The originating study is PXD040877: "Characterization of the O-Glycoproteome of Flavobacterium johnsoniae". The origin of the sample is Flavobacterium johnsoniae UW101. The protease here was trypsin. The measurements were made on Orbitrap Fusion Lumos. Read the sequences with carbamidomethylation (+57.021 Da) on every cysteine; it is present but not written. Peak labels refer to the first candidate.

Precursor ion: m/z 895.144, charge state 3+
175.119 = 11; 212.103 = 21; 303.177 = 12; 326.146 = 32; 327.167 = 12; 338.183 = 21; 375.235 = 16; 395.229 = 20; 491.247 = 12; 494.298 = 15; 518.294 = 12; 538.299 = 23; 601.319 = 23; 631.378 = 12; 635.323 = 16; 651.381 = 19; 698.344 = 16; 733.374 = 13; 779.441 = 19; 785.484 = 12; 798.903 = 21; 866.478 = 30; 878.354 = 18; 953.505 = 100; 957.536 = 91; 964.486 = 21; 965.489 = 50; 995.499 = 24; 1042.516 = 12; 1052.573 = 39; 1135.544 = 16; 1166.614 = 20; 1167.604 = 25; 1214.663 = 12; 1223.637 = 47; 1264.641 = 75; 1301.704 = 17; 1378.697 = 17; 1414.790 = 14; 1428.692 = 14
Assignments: 518.294 (y5) | 631.378 (y6) | 957.536 (y9) | 1301.704 (y13) | 1414.790 (y14) | 338.183 (b3) | 635.323 (b10²⁺) | 327.167 (int(PTQ))
Candidate sequences:
1. VTHLYLYHNQLSGSIPTQIGNLSK, strong
Molecular formula: C121H191N33O36; From protein: Two component regulator three Y domain protein (Fjoh_0602, A5FMD2); Protein's organism: Flavobacterium johnsoniae; Residues the ladder does not order: V1-H3, L4-Q10, S12-I15, P16-Q18, G20-K24
Apparently also in the isolation window: SLPNNPTAYVLESQEK (2+), giving 491.247 (y4) | 733.374 (y6) | 995.499 (y8) | 1264.641 (y11)